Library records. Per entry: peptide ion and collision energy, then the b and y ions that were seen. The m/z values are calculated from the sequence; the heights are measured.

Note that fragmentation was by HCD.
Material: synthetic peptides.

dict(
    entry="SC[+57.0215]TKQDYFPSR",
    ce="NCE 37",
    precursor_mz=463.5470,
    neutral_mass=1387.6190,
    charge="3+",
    moz=[175.119,180.106,248.070,262.151,349.118,359.204,360.653,477.213,506.272,605.271,669.336,720.298,784.362,883.361,912.421],
    I=[34,10,11,13,3,100,1,1,28,5,14,15,8,3,11],
    ann=["y1","y3²⁺","b2","y2","b3","y3","b6²⁺","b4","y4","b5","y5","b6","y6","b7","y7"]
)

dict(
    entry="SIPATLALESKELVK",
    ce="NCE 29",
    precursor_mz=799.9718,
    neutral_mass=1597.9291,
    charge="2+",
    moz=[147.113,201.123,246.181,298.176,359.265,369.213,470.261,488.308,565.345,583.345,615.869,651.387,654.382,699.914,703.435,756.456,832.477,945.562,1016.599,1129.683,1230.730,1240.678,1301.767,1353.762,1398.820,1452.831],
    I=[4,3,2,1,1,1,1,1,2,1,4,1,1,100,3,1,5,7,9,4,4,1,2,1,7,1],
    ann=["y1","b2","y2","b3","y3","b4","b5","y4","y10²⁺","b6","y11²⁺","y12²⁺","b7","y13²⁺","y6","y14²⁺","y7","y8","y9","y10","y11","b12","y12","b13","y13","b14"]
)

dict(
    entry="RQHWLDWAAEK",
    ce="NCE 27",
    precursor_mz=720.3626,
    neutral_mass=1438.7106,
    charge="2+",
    moz=[147.113,276.155,285.167,347.193,418.230,418.712,422.226,511.751,547.270,582.789,604.309,608.305,647.310,719.336,721.389,832.420,836.416,1018.499,1022.495,1093.533,1155.558,1164.570,1293.612],
    I=[37,29,9,39,22,12,11,23,60,51,77,10,53,14,24,8,100,6,18,33,11,42,27],
    ann=["y1","y2","b2","y3","y4","b6²⁺","b3","b7²⁺","b8²⁺","b9²⁺","y5","b4","b10²⁺","y6","b5","y7","b6","y8","b7","b8","y9","b9","b10"]
)

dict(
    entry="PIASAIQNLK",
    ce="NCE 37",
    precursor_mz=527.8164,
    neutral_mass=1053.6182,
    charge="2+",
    moz=[147.113,211.144,260.197,282.181,369.213,374.240,440.250,502.298,553.334,615.382,686.420,773.452,844.489,957.573],
    I=[24,79,14,26,5,37,11,29,5,20,14,39,100,23],
    ann=["y1","b2","y2","b3","b4","y3","b5","y4","b6","y5","y6","y7","y8","y9"]
)

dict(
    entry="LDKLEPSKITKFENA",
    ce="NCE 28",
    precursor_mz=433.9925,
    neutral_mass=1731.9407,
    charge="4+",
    moz=[204.098,229.118,300.174,348.700,357.213,378.877,392.216,456.263,467.610,470.297,475.769,480.209,502.284,510.624,512.805,519.285,540.626,548.638,563.329,567.811,599.340,608.304,632.333,688.875,709.352,765.432,783.425,822.436,911.520,950.531,1037.563,1134.615],
    I=[9,13,12,2,15,4,2,8,4,12,6,2,12,14,3,16,100,10,9,64,31,7,6,21,29,7,4,12,5,3,2,2],
    ann=["y2","b2","b5²⁺","b6²⁺","b3","y10³⁺","b7²⁺","b8²⁺","b12³⁺","b4","y8²⁺","y4","y13³⁺","b13³⁺","b9²⁺","y9²⁺","y14³⁺","b14³⁺","b10²⁺","y10²⁺","b5","y5","y11²⁺","y12²⁺","y6","b13²⁺","b7","y7","b8","y8","y9","y10"]
)

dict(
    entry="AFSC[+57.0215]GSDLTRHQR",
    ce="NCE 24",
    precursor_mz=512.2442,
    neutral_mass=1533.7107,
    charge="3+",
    moz=[175.119,219.113,306.145,405.738,535.279,615.294,658.810,732.344],
    I=[3,13,3,3,15,19,100,3],
    ann=["y1","b2","b3","y6²⁺","y9²⁺","y10²⁺","y11²⁺","y12²⁺"]
)

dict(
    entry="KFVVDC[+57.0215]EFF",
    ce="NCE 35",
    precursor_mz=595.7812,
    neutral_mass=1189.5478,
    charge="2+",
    moz=[166.086,276.171,313.155,375.239,439.707,474.307,589.334,749.365,878.408,1025.476],
    I=[100,6,32,23,1,25,22,16,55,11],
    ann=["y1","b2","y2","b3","b7²⁺","b4","b5","b6","b7","b8"]
)

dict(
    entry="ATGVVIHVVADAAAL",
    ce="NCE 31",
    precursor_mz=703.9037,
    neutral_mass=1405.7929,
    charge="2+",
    moz=[132.102,173.092,203.139,230.114,274.176,329.182,345.213,389.235,428.250,438.769,531.801,541.334,567.319,602.838,678.393,777.462,876.530,947.567,1062.594,1133.631,1204.668,1275.706],
    I=[54,21,100,5,12,20,3,4,8,17,91,5,56,12,18,48,48,24,49,62,56,12],
    ann=["y1","b2","y2","b3","y3","b4","y4","b8²⁺","b5","b9²⁺","b11²⁺","b6","b12²⁺","b13²⁺","b7","b8","b9","b10","b11","b12","b13","b14"]
)

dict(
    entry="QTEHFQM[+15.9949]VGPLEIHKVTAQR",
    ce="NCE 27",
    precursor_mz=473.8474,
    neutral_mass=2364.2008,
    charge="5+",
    moz=[175.119,230.114,280.500,318.194,322.145,351.716,359.156,361.209,374.215,386.175,420.246,431.254,450.261,459.692,475.262,476.788,483.284,509.227,532.296,537.737,541.309,574.331,586.264,597.851,643.283,646.378,674.888,702.426,724.423,771.342,839.485,918.377,952.569,1017.446,1074.467],
    I=[6,1,6,25,4,12,4,8,14,13,78,82,64,28,37,57,9,5,37,22,86,39,3,72,21,100,82,29,11,3,13,2,4,2,3],
    ann=["y1","b2","y7³⁺","y8³⁺","b5²⁺","y6²⁺","b3","y9³⁺","y3","b6²⁺","y7²⁺","y11³⁺","y12³⁺","b7²⁺","y4","y8²⁺","y13³⁺","b8²⁺","y14³⁺","b9²⁺","y9²⁺","y5","b10²⁺","y10²⁺","b5","y11²⁺","y12²⁺","y6","y13²⁺","b6","y7","b7","y8","b8","b9"]
)

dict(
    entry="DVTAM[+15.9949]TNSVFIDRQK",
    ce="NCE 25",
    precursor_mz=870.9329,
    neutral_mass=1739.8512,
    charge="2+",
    moz=[215.103,316.150,387.187,431.272,534.223,546.299,659.383,677.843,713.361,763.885,806.452,813.419,836.345,905.520,992.552,1106.595,1195.566,1207.643,1354.678,1425.715,1526.763,1594.753],
    I=[16,15,13,52,16,19,18,21,52,100,67,54,14,10,24,29,8,69,28,15,10,8],
    ann=["b2","b3","b4","y3","b5","y4","y5","y11²⁺","y12²⁺","y13²⁺","y6","y14²⁺","b8","y7","y8","y9","b11","y10","y11","y12","y13","b14"]
)

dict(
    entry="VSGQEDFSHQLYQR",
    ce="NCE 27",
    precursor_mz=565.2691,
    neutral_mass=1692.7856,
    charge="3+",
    moz=[175.119,187.108,244.129,303.178,372.188,422.725,466.241,494.212,539.775,558.241,579.325,597.289,616.257,661.810,707.383,725.839,754.350,797.866,844.442,931.474,1078.543,1193.570,1322.612],
    I=[4,16,1,2,1,3,9,1,5,1,5,9,1,21,6,5,73,100,3,4,3,2,1],
    ann=["y1","b2","b3","y2","b4","y6²⁺","y3","b9²⁺","y8²⁺","b10²⁺","y4","y9²⁺","b6","y10²⁺","y5","y11²⁺","y12²⁺","y13²⁺","y6","y7","y8","y9","y10"]
)

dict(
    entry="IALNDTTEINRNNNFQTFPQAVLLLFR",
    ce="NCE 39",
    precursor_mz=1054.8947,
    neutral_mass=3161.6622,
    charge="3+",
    moz=[175.119,185.128,298.213,322.187,412.255,435.271,527.282,528.832,548.355,661.440,760.508,831.545,959.604,1056.656,1096.590,1153.132,1203.725,1217.653,1268.177,1304.772,1318.701,1376.214,1433.236,1579.900],
    I=[25,48,10,10,3,10,3,4,9,14,13,22,13,100,5,4,17,4,4,23,8,4,6,5],
    ann=["y1","b2","b3","y2","b4","y3","b5","y9²⁺","y4","y5","y6","y7","y8","y9","y18²⁺","y19²⁺","y10","y20²⁺","y21²⁺","y11","y22²⁺","y23²⁺","y24²⁺","y13"]
)

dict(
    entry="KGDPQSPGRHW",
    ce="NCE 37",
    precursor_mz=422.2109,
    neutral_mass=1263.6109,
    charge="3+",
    moz=[186.124,205.097,301.151,326.669,342.156,398.203,482.741,498.257,526.262,555.279,613.294,652.331,739.363,867.422,964.475],
    I=[3,6,59,16,16,31,5,4,15,25,2,100,50,10,2],
    ann=["b2","y1","b3","y5²⁺","y2","b4","y8²⁺","y3","b5","y4","b6","y5","y6","y7","y8"]
)